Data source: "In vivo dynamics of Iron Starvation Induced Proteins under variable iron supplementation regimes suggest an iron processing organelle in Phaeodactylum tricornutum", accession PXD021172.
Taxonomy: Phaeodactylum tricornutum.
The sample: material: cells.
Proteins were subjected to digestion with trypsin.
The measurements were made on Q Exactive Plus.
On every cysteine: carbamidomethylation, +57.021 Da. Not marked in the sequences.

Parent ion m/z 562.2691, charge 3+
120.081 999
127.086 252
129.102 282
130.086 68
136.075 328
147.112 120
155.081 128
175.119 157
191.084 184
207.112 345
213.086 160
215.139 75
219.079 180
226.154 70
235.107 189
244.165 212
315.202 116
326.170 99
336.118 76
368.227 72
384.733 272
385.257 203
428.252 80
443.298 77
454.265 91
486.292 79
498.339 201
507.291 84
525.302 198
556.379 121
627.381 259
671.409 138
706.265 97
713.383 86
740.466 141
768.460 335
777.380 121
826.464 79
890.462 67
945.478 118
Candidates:
1) M[Oxidation]ATDGYDFPDIKAPK (prob. 99%)
Mods: oxidation on M1 | Formula: C75H113N17O25S | Calculated monoisotopic mass: 1683.7814 Da | Mass error: +2.4 ppm | Backbone bonds with an ion: 8 of 14 | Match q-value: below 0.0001 | Taxon: Phaeodactylum tricornutum
Peak assignments: 120.081 is Imm-F, 129.102 is y1-H2O, 130.086 is y1-NH3, 136.075 is Imm-Y, 147.112 is y1, 155.081 is b2-CH4SO, 191.084 is a2, 213.086 is PD internal, 219.079 is b2, 226.154 is y2-H2O, 244.165 is y2, 315.202 is y3, 326.170 is PDI internal, 336.118 is DGY internal, 384.733 is y7^2, 428.252 is DIKA internal, 443.298 is y4, 454.265 is PDIK internal, 525.302 is PDIKA internal, 556.379 is y5, 671.409 is y6, 706.265 is b7-CH4SO, 768.460 is y7